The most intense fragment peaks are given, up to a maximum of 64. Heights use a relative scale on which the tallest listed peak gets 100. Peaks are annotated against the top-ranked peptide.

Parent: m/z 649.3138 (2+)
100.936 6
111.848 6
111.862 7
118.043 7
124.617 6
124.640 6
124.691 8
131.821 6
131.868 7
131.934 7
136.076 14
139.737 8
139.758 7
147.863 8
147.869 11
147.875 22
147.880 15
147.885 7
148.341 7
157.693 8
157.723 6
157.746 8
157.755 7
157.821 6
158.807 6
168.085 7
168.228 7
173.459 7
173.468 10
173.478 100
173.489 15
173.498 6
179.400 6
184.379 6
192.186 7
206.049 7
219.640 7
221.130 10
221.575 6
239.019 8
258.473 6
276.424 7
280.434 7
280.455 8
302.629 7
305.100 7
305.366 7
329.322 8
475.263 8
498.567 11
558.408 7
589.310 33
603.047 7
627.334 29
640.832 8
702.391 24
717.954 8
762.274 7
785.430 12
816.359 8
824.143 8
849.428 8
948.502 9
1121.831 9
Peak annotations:
ion	m/z
y5	475.263
y6 +N	589.310
y7 +L	702.391
y8 +M[Oxidation]	849.428
y9 +V	948.502
y8-CH4SO	785.430
Y immonium	136.076
Candidate sequences:
  EGYVM[Oxidation]LNGATAR, fairly confident
PTMs: oxidation on M5; Precursor error: -0.1 ppm; Matched intensity: 16%; Backbone bonds with an ion: 5 of 11; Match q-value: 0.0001; Protein's organism: Nitratidesulfovibrio vulgaris; Order not shown by the fragments: E1-Y3, G8-R12

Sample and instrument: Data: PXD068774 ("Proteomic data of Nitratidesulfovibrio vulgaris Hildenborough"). Organism: Nitratidesulfovibrio vulgaris str. Hildenborough. The sample: strain: Hildenborough DSM 644; material: whole cell pellet; treatment: no sulfamethoxazole; dose: 0 µM; medium: hydrogen, acetate, sulfate; time: day 31, late stationary phase; extract: tryptic digest of crude extract. The protease used was trypsin. The mass spectrometer used was Orbitrap Fusion, with HCD as the fragmentation method.